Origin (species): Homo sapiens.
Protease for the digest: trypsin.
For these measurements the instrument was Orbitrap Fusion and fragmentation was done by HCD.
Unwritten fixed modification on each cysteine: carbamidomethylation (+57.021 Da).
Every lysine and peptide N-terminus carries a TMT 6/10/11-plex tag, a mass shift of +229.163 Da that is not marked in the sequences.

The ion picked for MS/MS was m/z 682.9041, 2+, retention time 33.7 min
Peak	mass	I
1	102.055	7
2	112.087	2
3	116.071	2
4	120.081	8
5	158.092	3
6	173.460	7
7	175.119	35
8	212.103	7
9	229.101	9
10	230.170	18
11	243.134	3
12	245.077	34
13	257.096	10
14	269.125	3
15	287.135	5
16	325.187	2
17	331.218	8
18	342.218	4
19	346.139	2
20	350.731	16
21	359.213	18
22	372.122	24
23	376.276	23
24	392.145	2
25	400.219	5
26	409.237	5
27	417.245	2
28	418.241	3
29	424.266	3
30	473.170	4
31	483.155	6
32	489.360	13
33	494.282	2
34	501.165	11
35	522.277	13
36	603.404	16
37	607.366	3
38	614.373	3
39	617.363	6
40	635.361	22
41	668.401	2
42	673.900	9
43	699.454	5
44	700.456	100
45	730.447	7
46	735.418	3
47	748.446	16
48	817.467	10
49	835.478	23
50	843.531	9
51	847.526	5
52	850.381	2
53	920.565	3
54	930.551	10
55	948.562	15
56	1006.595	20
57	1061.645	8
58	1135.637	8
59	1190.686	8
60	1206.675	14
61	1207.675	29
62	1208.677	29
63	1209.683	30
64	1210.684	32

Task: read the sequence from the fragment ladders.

At charge 2+, a precursor m/z of 682.9041 gives a neutral mass of 1363.794 Da.

Start at 19.018 (water plus a proton) and follow the y series from the C-terminus:
y1 175.119: +156.101 = R
y3 417.245: +242.126 = a mass that would fit E + L/I
y5 617.363: +200.118 = a mass that would fit L/I + S, or T + V
y6 730.447: +113.084 = L/I
y7 843.531: +113.084 = L/I
y8 1006.595: +163.064 = Y
What is left from the last y ion to MH+: 358.21 = E with the terminal +229.16

b-ion series, N-terminus onward, starting at 1.007 (a proton):
b1 359.213: +358.206 = E with the terminal +229.16
b2 522.277: +163.064 = Y
b3 635.361: +113.084 = L/I
b4 748.446: +113.085 = L/I
b5 835.478: +87.032 = S
b6 948.562: +113.084 = L/I
b7 1061.645: +113.083 = L/I
b8 1190.686: +129.041 = E
What is left from the last b ion to MH+ less water: 156.10 = R

For the matched peptide, EYLISLLER, the calculated mass is 1363.791 Da. Telling L from I takes more than these masses.

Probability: 99%
Annotation: 102.055 = imm. E, 112.087 = imm. R-NH3, 158.092 = y1-NH3, 175.119 = y1, 230.170 = whole tag, 287.135 = y2-NH3, 331.218 = a1, 359.213 = b1, 400.219 = y3-NH3, 417.245 = y3, 494.282 = a2, 522.277 = b2, 607.366 = a3, 617.363 = y5, 635.361 = b3, 673.900 = precursor-H2O^2, 730.447 = y6, 748.446 = b4, 817.467 = b5-H2O, 835.478 = b5, 843.531 = y7, 920.565 = a6, 930.551 = b6-H2O, 948.562 = b6, 1006.595 = y8, 1061.645 = b7, 1190.686 = b8